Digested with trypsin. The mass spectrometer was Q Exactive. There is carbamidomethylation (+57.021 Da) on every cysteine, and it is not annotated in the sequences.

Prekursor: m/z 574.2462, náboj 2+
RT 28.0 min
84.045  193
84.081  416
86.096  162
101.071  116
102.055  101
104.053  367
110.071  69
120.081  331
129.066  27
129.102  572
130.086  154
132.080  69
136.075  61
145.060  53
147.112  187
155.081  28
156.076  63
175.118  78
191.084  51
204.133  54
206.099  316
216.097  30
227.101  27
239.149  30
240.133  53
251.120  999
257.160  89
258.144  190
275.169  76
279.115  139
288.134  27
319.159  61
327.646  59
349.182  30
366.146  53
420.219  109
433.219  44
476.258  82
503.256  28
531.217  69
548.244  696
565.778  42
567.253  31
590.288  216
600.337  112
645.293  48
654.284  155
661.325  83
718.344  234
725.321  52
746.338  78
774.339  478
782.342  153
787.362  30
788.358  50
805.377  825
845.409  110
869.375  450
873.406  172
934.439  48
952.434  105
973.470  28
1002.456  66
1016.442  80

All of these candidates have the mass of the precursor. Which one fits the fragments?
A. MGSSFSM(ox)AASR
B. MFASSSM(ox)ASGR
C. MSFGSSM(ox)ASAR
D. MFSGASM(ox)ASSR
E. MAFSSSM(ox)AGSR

Answer: D
b and y ion matches: 2 for A, 4 for B, 5 for C, 12 for D and 2 for E.

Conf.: 0.99
Matched peaks:
ion	m/z
a2	251.12
y9-CH4SO	805.38
y9	869.38
imm M	104.05
imm F	120.08
y8-CH4SO	718.34
y6-CH4SO	590.29
y6	654.28
y8	782.34
b2	279.12
y4	420.22
y7-CH4SO	661.33
y10	1016.44
y1	175.12
y6^2	327.65
b3	366.15
y7	725.32
y5	567.25
y3	349.18
internal-SGA	216.10
y5-CH4SO	503.26